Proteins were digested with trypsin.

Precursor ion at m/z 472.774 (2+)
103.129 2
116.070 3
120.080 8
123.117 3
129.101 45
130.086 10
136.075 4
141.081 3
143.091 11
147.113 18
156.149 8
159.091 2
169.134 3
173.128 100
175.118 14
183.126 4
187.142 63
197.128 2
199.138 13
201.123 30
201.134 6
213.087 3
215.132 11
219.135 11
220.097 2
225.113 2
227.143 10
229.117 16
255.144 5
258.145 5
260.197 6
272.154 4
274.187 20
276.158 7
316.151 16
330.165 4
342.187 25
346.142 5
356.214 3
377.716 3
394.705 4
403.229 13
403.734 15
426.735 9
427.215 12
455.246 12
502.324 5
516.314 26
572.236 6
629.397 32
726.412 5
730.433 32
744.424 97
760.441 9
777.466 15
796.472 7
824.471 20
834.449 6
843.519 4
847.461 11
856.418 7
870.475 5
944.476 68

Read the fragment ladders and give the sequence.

From precursor m/z 472.774 and charge 2+, the neutral mass comes to 943.533 Da.

From the C-terminus, the y series, with water plus one proton (19.018) as its origin:
y1 175.118: +156.100 = R
y2 274.187: +99.069 = V
y3 403.229: +129.042 = E
y4 516.314: +113.085 = L/I
y5 629.397: +113.083 = L/I
y6 744.424: +115.027 = D
Step from the final y ion to the whole peptide (MH+): 200.12 = a gap consistent with L/I + S, or T + V

In the b series, reading runs from the N-terminus and begins at a proton (1.007):
b2 201.123: +200.116 = a gap consistent with L/I + S, or T + V
b3 316.151: +115.028 = D

What the steps support is <gap 200.116>DLLEVR; they leave the rest open. Leu and Ile weigh the same, so both are written L.

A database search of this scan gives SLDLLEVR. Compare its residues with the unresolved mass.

- SL: calculated 200.116, observed 200.116
Calculated mass 943.534 Da; observed 943.533 Da.

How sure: 99%
Interpreted peaks: a(2) (173.128), y(6) (744.424), y(5) (629.397), b(2) (201.123), y(4) (516.314), y(2) (274.187), b(3) (316.151), y(1) (175.118), y(3) (403.229), y(6)-H2O (726.412)